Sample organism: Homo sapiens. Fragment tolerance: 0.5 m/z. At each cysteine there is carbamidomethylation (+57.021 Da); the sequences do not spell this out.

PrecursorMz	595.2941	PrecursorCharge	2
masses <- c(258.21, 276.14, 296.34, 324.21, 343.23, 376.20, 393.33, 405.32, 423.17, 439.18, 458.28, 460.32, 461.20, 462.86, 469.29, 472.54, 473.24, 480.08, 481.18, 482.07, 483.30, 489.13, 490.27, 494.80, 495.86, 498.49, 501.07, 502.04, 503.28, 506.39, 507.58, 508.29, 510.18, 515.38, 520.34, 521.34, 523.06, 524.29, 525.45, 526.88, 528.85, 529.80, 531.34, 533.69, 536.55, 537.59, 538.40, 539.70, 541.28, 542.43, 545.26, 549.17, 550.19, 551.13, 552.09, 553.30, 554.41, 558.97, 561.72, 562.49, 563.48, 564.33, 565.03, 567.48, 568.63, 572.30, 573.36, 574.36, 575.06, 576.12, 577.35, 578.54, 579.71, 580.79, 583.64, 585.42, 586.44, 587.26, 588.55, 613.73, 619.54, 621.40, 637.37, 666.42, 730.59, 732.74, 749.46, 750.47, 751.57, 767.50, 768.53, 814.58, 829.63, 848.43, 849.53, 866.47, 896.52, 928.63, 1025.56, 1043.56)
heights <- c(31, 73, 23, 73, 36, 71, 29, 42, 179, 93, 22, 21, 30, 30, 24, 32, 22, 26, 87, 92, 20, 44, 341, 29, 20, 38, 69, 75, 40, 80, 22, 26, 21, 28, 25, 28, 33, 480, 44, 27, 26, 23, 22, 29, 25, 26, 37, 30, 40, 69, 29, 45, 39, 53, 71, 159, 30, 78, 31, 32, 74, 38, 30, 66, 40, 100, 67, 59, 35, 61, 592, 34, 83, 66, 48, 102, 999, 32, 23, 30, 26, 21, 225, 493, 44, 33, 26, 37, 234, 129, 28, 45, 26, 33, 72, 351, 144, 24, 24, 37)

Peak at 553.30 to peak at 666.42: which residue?
The gap equals 113.12 and corresponds to leucine or isoleucine (L/I), which has a residue mass of 113.08.

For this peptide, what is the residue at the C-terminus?
Lysine, symbol K.

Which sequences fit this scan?
  (-nh3)-QVLDNLTM(ox)EK (confidence 99%)

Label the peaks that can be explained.
y2 276.14, y3 423.17, y4 524.29, y5 637.37, y6 751.57, y7 866.47, y8++ 490.27, b3 324.21, b4 439.18, b5 553.30, b6 666.42, b7 767.50, b9 1043.56, y2-H2O 258.21, y7-H2O 848.43, y8-H2O++ 481.18, b7-H2O 749.46, b8-H2O 896.52, b9-H2O 1025.56, precursor-H2O++ 586.44, y4 13C 525.45, b5 13C 554.41, b7 13C 768.53

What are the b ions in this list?
b3, b4, b5, b6, b7 and b9.